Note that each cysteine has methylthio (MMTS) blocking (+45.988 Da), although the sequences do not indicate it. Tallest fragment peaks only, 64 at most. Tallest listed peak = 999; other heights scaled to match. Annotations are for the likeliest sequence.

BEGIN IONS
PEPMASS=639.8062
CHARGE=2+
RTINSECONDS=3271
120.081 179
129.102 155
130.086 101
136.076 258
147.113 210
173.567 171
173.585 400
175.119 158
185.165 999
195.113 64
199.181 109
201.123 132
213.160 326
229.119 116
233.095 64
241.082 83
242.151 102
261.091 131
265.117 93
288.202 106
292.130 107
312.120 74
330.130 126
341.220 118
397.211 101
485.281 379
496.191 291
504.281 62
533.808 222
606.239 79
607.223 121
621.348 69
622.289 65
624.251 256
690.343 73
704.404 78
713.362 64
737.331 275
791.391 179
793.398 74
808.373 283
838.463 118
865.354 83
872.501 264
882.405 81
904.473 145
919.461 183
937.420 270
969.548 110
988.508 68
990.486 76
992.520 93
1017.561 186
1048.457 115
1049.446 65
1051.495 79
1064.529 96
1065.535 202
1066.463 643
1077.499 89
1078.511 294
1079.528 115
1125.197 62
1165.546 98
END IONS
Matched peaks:
147.113	y1
496.191	y4
624.251	y5
737.331	y6
808.373	y7
937.420	y8
1066.463	y9
213.160	b2
129.102	y1-18
130.086	y1-17
606.239	y5-18
607.223	y5-17
1048.457	y9-18
1049.446	y9-17
185.165	a2
312.120	int EEA-18
330.130	int EEA
Candidate: LVEEAIQCAEK
Match probability: 99%
Formula: C53H91N13O19S2; Theoretical neutral mass: 1277.5996 Da; Precursor mass error: -1.3 ppm; Matched intensity: 41%; Bond coverage: 7 of 10; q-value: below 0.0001; Protein's organism: Mus musculus; Neutral mass: 1277.598 Da; Order not fixed by the main ion series: L1-V2, C8-E10

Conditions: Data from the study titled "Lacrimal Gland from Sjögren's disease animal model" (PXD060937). Organism: Mus musculus. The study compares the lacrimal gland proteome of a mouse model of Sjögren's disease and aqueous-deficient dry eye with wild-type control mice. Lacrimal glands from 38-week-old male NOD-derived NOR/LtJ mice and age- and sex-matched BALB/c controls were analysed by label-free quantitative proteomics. The sample: material: lacrimal gland; strain: NOR/LtJ (NOD-derived); health: Sjögren's disease model (dry eye); time: 38 weeks of age; extract: urea lysate, S-Trap tryptic digest. Proteolytic enzyme: trypsin. Acquired on Orbitrap Fusion ETD with HCD.